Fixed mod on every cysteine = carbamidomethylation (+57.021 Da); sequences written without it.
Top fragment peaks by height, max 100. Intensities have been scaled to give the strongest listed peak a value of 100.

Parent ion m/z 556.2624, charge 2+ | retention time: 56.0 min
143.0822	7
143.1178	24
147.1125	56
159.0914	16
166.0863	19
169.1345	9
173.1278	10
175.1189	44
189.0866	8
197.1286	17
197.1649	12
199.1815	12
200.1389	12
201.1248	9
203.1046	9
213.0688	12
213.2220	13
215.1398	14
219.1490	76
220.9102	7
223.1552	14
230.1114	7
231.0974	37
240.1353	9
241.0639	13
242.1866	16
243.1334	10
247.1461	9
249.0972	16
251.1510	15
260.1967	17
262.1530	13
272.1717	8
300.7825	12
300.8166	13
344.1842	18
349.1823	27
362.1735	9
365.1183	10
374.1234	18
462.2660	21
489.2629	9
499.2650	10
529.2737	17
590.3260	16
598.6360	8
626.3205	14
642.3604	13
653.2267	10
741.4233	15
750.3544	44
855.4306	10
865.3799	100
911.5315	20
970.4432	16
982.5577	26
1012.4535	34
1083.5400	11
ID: VFDCQLSSR (0.99)
PTMs: only the fixed ones
Formula: C46H74N14O16S
Precursor mass error: -2.3 ppm
Backbone bonds with an ion: 8 of 8
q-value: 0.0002
Protein: Alpha-mannosidase 2 (Man2a1, P28494)
Residues: 1078-1086
Organism: Rattus norvegicus
Precursor neutral mass: 1110.510 Da
Peak assignments:
  175.1189 y(1)
  219.1490 a(2)
  247.1461 b(2)
  262.1530 y(2)
  349.1823 y(3)
  362.1735 b(3)
  462.2660 y(4)
  590.3260 y(5)
  750.3544 y(6)
  865.3799 y(7)
  1012.4535 y(8)

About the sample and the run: The specimen is from Rattus norvegicus. Experimental condition: strain: Sprague-Dawley; material: liver; treatment: none (standard diet alone); dose: 0 mg/kg body weight; medium: standard diet; time: 12 weeks. Proteins were proteolysed with trypsin. Note that the data were acquired on Q Exactive with HCD fragmentation.